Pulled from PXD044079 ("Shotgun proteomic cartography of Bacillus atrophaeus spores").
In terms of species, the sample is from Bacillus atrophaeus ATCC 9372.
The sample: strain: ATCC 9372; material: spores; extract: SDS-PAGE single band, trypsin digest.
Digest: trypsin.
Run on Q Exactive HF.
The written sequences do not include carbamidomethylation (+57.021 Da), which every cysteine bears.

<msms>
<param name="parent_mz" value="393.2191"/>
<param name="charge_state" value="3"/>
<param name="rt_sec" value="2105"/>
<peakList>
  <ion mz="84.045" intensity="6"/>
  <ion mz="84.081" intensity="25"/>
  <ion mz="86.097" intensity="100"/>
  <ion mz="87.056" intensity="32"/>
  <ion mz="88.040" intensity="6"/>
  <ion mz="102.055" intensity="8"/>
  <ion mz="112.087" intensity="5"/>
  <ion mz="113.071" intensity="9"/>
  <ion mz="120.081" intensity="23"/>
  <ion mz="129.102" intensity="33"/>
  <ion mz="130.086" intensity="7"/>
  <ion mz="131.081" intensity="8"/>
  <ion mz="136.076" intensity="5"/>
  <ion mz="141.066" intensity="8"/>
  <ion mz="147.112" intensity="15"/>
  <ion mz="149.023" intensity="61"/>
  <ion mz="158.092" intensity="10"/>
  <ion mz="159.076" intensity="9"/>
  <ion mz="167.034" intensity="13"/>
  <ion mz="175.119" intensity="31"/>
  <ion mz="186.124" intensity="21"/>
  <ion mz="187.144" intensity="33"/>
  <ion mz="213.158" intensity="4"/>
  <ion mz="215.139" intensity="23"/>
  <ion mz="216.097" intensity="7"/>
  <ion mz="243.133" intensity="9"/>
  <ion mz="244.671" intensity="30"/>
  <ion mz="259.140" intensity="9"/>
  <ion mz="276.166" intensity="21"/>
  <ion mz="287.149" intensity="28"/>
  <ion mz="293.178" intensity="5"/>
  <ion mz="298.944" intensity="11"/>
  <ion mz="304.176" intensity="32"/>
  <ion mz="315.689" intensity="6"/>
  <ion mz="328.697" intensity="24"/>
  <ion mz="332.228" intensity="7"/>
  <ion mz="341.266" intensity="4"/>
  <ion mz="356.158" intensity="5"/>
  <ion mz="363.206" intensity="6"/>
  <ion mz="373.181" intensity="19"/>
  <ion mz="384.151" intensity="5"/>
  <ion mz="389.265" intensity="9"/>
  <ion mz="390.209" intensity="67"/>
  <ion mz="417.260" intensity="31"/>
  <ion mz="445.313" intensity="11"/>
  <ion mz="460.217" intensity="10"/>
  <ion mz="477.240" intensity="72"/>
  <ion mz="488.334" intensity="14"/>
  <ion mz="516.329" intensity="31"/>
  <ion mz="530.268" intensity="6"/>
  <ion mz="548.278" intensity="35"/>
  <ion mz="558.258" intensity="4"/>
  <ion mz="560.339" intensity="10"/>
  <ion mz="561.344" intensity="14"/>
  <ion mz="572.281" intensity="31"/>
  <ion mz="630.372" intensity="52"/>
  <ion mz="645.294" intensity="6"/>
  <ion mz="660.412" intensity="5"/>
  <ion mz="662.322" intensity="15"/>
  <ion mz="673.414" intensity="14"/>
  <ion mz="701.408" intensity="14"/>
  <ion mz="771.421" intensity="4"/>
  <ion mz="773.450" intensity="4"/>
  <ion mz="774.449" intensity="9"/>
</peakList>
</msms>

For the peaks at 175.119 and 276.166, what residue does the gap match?
Gap 101.047: threonine (T), residue mass 101.048.

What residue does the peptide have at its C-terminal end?
R, arginine.

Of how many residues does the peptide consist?
Its length is 10 residues.

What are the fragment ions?
y1 (175.119), y2 (276.166), y3 (390.209), y4 (477.240), y5 (548.278), y6 (662.322), b2 (304.176), b3 (417.260), b4 (516.329), b5 (630.372), b5++ (315.689), b6 (701.408), y1-NH3 (158.092), y2-NH3 (259.140), y3-NH3 (373.181), y4-NH3 (460.217), y5-H2O (530.268), y6-NH3 (645.294), b2-NH3 (287.149), b7-NH3 (771.421), a3 (389.265), a4 (488.334), a6 (673.414), int(AS-CO) (131.081), int(AS-H2O) (141.066), int(AS) (159.076), int(IV) (213.158), int(NT) (216.097), immonium L/I (86.097), immonium N (87.056), immonium R-NH3 (112.087), immonium F (120.081)

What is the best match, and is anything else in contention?
#1 FRIVNASNTR (0.99)
Probable co-eluting peptide: LEGTNVDLGKK (3+, m/z 391.89): y1 (147.112), b2 (243.133), y3 (332.228), y4 (445.313), y5 (560.339), y7 (773.450)